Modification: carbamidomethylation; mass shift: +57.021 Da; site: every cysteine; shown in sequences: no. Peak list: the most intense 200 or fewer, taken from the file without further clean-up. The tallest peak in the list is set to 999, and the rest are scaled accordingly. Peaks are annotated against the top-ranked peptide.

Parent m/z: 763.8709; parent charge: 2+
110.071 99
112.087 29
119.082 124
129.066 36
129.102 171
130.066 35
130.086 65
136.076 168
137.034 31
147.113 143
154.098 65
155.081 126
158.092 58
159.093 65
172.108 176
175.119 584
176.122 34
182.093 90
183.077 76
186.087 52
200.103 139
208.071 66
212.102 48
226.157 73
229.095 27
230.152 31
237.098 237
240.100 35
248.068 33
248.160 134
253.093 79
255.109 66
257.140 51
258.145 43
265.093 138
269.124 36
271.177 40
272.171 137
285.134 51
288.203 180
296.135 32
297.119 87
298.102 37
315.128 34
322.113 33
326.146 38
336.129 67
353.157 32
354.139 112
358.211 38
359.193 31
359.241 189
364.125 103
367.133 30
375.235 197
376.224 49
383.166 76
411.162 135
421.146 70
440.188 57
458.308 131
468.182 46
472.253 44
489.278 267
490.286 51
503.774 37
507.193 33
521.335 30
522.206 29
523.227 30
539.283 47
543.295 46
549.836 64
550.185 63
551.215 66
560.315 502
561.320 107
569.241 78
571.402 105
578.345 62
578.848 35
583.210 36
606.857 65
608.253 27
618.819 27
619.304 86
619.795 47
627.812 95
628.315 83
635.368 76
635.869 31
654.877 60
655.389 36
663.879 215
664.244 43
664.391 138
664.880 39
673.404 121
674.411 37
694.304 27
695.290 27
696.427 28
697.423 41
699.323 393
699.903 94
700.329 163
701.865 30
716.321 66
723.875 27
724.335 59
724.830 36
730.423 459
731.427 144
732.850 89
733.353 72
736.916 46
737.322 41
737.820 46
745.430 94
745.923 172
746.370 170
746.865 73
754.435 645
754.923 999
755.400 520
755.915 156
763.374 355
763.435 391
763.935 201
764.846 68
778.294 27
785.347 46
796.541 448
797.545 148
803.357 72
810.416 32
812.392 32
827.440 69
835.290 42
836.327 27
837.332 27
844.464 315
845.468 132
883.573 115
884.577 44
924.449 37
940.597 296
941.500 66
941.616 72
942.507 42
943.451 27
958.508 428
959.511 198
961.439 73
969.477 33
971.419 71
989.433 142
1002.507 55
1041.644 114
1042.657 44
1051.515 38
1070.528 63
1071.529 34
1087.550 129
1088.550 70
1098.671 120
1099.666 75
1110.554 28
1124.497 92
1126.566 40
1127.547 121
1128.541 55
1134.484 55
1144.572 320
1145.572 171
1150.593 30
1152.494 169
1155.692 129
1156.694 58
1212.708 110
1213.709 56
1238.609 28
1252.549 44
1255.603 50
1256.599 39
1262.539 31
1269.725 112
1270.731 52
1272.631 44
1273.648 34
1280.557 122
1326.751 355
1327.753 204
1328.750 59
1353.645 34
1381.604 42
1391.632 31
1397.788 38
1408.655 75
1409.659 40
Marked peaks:
- 175.119: y(1)
- 288.203: y(2)
- 375.235: y(3)
- 489.278: y(4)
- 560.315: y(5)
- 673.404: y(6)
- 730.423: y(7)
- 844.464: y(8)
- 958.508: y(9)
- 1087.550: y(10)
- 1144.572: y(11)
- 1272.631: y(12)
- 255.109: b(2)
- 383.166: b(3)
- 440.188: b(4)
- 1152.494: b(11)
- 158.092: y(1)-NH3
- 271.177: y(2)-NH3
- 358.211: y(3)-NH3
- 472.253: y(4)-NH3
- 543.295: y(5)-NH3
- 655.389: y(6)-H2O
- 827.440: y(8)-NH3
- 1070.528: y(10)-NH3
- 1126.566: y(11)-H2O
- 1127.547: y(11)-NH3
- 1255.603: y(12)-NH3
- 627.812: y(12)-H2O^2
- 1408.655: y(13)-NH3
- 237.098: b(2)-H2O
- 836.327: b(8)-H2O
- 1134.484: b(11)-H2O
- 297.119: int(QGE-H2O)
- 315.128: int(QGE)
- 468.182: int(H[Oxidation]QGE)
- 110.071: Imm-H
- 112.087: Imm-R-NH3
- 176.122: y(1)+i
- 490.286: y(4)+i
- 561.320: y(5)+i
- 628.315: y(12)-H2O^2+i
- 674.411: y(6)+i
- 731.427: y(7)+i
- 837.332: b(8)-H2O+i
- 845.468: y(8)+i
- 959.511: y(9)+i
- 1071.529: y(10)-NH3+i
- 1088.550: y(10)+i
- 1128.541: y(11)-NH3+i
- 1145.572: y(11)+i
- 1256.599: y(12)-NH3+i
- 1409.659: y(13)-NH3+i
Peptide call: TH[Oxidation]QGENNGLANSIR [75%]

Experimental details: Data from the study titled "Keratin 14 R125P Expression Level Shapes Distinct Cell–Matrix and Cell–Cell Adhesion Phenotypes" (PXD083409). The specimen is from Homo sapiens. Sample conditions: material: integrin adhesion complexes from keratinocytes; time: 72 h culture; extract: DTBP-crosslinked integrin adhesion complex isolation, in-gel trypsin digestion. Protein cleavage by trypsin. The experiment used Q Exactive HF as its mass spectrometer.